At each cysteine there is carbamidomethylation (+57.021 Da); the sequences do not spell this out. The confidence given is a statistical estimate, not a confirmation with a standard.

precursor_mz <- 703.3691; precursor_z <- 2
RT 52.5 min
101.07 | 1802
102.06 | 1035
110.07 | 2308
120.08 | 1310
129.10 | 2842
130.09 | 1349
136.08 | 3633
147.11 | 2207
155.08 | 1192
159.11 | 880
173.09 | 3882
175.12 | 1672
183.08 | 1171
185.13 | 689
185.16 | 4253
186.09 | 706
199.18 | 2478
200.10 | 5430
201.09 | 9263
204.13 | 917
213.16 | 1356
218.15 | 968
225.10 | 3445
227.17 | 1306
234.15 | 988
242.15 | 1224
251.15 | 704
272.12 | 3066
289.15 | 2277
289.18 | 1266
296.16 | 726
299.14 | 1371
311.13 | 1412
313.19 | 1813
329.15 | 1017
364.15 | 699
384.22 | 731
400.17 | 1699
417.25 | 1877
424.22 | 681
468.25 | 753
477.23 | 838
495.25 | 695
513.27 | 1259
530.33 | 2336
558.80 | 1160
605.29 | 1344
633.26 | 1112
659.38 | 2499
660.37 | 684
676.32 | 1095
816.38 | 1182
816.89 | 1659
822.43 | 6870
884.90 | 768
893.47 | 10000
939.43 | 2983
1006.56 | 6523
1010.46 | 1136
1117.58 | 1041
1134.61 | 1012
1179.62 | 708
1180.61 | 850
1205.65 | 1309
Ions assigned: 147.11 y1+ +K | 218.15 y2+ +A | 289.18 y3+ +A | 417.25 y4+ +Q | 530.33 y5+ +L | 659.38 y6+ +E | 822.43 y7+ +Y | 893.47 y8+ +A | 1006.56 y9+ +L | 1134.61 y10+ +Q | 1205.65 y11+ +A | 201.09 b2+ +AE | 272.12 b3+ +A | 513.27 b5+ +QL | 129.10 y1-H2O+ | 130.09 y1-NH3+ | 1117.58 y10-NH3+ | 558.80 y10-H2O++ | 183.08 b2-H2O+ | 495.25 b5-H2O+ | 173.09 a2+ | 185.13 int LA | 200.10 int AQ | 242.15 int QL | 311.13 int EAQ-H2O | 313.19 int AQL | 329.15 int EAQ | 364.15 int AYE | 384.22 int AQLA | 477.23 int LAYE | 101.07 imm(Q) | 102.06 imm(E) | 136.08 imm(Y)
Peptide: AEAQLAYELQAAK - 0.99
PTMs: none
Elemental formula: C62H100N16O21
Precursor error: -0.9 ppm
Share of listed intensity explained: 65%
Cleavages seen: 11 of 12
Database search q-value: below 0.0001
Protein match: Band 7 domain-containing protein (A0A7M7H8W5)
Position in protein: 235-247
Species: Nasonia vitripennis
Measured neutral mass: 1404.724 Da
Stretches of unproven order: A1-E2

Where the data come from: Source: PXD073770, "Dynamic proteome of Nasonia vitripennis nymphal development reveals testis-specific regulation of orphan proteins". Species: Nasonia vitripennis. The digest was prepared with trypsin. For these measurements the instrument was Q Exactive HF.